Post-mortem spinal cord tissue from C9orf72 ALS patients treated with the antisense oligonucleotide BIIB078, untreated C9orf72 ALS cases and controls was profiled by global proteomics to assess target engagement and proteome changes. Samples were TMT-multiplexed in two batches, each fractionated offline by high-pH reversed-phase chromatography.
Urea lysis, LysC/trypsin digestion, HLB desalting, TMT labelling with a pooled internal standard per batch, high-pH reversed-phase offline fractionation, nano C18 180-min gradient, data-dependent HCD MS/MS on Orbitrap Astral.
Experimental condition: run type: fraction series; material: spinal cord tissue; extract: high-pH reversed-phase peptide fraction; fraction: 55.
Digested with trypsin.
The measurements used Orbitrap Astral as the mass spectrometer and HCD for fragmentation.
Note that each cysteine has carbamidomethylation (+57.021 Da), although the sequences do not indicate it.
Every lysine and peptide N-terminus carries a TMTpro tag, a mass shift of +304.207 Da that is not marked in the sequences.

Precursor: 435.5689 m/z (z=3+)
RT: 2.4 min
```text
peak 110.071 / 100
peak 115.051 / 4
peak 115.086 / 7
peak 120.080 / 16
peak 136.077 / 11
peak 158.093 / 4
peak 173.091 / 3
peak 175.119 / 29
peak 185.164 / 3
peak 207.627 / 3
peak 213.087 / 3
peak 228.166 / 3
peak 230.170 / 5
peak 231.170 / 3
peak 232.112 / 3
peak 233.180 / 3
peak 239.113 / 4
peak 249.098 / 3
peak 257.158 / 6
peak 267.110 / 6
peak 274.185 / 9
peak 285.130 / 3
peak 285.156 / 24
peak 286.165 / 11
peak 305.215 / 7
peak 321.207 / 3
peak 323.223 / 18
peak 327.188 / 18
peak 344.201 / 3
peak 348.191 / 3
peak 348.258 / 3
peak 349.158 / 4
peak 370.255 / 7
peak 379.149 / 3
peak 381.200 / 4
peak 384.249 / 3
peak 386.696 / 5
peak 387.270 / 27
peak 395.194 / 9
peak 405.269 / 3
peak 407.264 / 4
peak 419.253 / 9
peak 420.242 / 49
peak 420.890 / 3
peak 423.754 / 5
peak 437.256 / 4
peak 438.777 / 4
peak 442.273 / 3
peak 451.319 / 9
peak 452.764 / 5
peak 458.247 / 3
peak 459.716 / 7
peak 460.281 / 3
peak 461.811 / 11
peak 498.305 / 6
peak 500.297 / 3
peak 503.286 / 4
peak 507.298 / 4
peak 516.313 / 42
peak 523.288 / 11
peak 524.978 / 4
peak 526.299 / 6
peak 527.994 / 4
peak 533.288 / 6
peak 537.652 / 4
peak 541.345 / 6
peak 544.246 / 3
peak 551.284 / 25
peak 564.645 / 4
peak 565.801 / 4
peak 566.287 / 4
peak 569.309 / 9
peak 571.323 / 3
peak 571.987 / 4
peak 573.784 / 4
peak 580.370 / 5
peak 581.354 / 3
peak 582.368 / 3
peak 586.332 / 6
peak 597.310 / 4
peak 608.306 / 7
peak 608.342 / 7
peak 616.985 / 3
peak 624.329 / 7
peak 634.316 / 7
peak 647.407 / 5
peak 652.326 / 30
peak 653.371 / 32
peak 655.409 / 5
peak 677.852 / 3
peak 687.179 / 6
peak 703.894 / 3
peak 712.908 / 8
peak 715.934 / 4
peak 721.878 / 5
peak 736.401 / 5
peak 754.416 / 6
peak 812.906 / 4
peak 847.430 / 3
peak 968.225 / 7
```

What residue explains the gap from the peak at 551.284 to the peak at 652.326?
That is a gap of 101.042, so it matches threonine (T) (residue mass 101.048).

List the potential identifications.
DMTHELVR [near certain, 99%]

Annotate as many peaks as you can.
- 110.071: Imm-H
- 158.093: y1-NH3
- 175.119: y1
- 239.113: internal TH
- 249.098: internal HE-H2O
- 257.158: y2-NH3
- 267.110: internal HE
- 274.185: y2
- 305.215: tag ion
- 327.188: y5²⁺
- 387.270: y3
- 395.194: b4²⁺
- 420.242: b1
- 459.716: b5²⁺
- 498.305: y4-H2O
- 516.313: y4
- 523.288: a2
- 551.284: b2
- 565.801: b7²⁺
- 624.329: a3
- 634.316: b3-H2O
- 652.326: b3
- 653.371: y5
- 736.401: y6-H2O
- 754.416: y6